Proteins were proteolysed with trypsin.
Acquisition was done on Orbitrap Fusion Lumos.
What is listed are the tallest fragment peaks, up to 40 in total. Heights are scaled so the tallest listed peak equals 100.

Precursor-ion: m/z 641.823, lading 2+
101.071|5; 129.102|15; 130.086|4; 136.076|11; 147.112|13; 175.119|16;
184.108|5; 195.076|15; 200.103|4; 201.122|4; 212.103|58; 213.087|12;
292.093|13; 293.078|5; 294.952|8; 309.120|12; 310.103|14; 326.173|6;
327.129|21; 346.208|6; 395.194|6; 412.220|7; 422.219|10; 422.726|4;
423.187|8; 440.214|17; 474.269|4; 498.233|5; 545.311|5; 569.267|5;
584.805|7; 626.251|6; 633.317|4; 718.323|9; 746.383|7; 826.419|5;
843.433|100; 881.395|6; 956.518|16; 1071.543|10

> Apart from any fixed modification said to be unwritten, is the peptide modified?
No modification to report.

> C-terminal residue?
Lysine, symbol K.

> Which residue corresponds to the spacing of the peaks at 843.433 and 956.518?
The difference is 113.085, which corresponds to leucine or isoleucine (L/I), residue mass 113.084.

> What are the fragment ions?
147.112 -> y1, 346.208 -> y3, 474.269 -> y4, 545.311 -> y5, 746.383 -> y7, 843.433 -> y8, 422.219 -> y8(2+), 956.518 -> y9, 1071.543 -> y10, 584.805 -> y11(2+), 212.103 -> b2, 327.129 -> b3, 440.214 -> b4, 129.102 -> y1-H2O, 130.086 -> y1-NH3, 195.076 -> b2-NH3, 309.120 -> b3-H2O, 310.103 -> b3-NH3, 423.187 -> b4-NH3, 184.108 -> a2, 412.220 -> a4, 633.317 -> precursor-NH3(2+), 200.103 -> int(AQ), 213.087 -> int(PD), 326.173 -> int(PDL), 498.233 -> int(PNSAQ), 569.267 -> int(PNSAQA), 101.071 -> imm. Q

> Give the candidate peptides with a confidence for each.
NPDLPNSAQAQK (confidence 99%)

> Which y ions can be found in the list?
y1, y3, y4, y5, y7, y8, y9, y10 and y11.

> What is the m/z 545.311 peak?
Peak at m/z 545.311, assigned y5: the last 5 residues (AQAQK), charge 1+.